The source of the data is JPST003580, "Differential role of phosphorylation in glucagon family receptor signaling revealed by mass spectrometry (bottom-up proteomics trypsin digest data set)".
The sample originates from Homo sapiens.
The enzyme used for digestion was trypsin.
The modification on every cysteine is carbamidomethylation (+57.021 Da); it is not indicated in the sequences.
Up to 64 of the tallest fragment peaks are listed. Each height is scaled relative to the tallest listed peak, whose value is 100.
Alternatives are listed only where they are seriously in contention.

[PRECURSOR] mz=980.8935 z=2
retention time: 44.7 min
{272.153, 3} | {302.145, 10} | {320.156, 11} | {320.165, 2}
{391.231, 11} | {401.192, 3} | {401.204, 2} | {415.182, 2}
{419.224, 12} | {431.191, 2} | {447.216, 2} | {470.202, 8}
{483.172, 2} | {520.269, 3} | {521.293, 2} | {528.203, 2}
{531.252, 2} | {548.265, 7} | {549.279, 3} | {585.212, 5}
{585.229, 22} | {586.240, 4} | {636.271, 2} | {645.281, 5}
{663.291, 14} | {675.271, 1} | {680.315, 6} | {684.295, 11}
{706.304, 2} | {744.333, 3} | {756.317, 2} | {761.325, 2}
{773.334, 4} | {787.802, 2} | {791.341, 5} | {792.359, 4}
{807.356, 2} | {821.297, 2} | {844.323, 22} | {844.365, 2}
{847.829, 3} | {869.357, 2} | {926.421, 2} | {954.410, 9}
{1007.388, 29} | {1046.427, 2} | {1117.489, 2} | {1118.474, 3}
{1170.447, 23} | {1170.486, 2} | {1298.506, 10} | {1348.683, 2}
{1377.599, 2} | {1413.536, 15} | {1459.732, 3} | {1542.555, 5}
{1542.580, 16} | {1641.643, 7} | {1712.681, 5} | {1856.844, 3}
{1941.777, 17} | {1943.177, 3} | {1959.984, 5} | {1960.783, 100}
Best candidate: FTAVEDQYYCVDCYK
Certainty: very strong, 99%
Formula: C87H121N19O29S2 | Precursor error: -15.0 ppm | Share of listed intensity explained: 76% | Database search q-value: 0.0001
Peak assignments:
302.145  b3-H2O
320.156  b3
391.231  a4
419.224  b4
470.202  y3
520.269  a5
548.265  b5
585.229  y4
645.281  b6-H2O
663.291  b6
684.295  y5
773.334  b7-H2O
791.341  b7
844.323  y6
847.829  y13-H2O++
926.421  a8
954.410  b8
1007.388  y7
1170.447  y8
1298.506  y9
1413.536  y10
1542.580  y11
1641.643  y12
1712.681  y13
1960.783  p